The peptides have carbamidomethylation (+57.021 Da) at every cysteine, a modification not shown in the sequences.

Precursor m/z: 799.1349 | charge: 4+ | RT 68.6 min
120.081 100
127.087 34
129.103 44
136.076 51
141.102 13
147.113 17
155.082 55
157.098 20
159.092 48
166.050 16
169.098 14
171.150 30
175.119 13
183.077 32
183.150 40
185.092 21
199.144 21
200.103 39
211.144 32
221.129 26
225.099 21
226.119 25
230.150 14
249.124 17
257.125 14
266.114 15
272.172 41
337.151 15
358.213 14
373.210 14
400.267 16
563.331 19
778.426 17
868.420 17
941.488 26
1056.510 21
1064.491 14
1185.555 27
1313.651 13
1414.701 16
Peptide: AQGPAPSPLFTFEDGTYTKEDYSQYKPR
Chance of being right: 0.90
Modified residues: none | Calculated monoisotopic mass: 3192.5040 Da | Intensity explained: 77% | Cleavages seen: 13 of 27 | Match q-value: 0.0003 | Protein match: Lipoprotein, putative (TDE_2540, Q73JX3) | Species: Treponema denticola | Precursor neutral mass: 3192.510 Da
Explained peaks:
y1 +R: 175.12
y2 +P: 272.17
y3 +K: 400.27
y4 +Y: 563.33
y6 +SQ: 778.43
y7 +Y: 941.49
y8 +D: 1056.51
y9 +E: 1185.56
y10 +K: 1313.65
y11 +T: 1414.70
y14 2+ +GTY: 868.42
b2 +AQ: 200.10
b3 +G: 257.13
b2-NH3: 183.08
b4-NH3: 337.15
GP-CO internal: 127.09
PA-CO internal: 141.10
GP internal: 155.08
PS-CO internal: 157.10
PA internal: 169.10
PL-CO internal: 183.15
PS internal: 185.09
PL internal: 211.14
FT-CO internal: 221.13
GPA internal: 226.12
TK internal: 230.15
FT internal: 249.12
PLF internal: 358.21
immonium F: 120.08
immonium Y: 136.08

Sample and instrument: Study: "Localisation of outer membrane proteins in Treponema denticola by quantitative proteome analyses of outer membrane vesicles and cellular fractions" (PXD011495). The origin of the sample is Treponema denticola ATCC 35405. Experimental condition: strain: ATCC 35405. The protease used was trypsin. For these measurements the instrument was Q Exactive and fragmentation was done by HCD.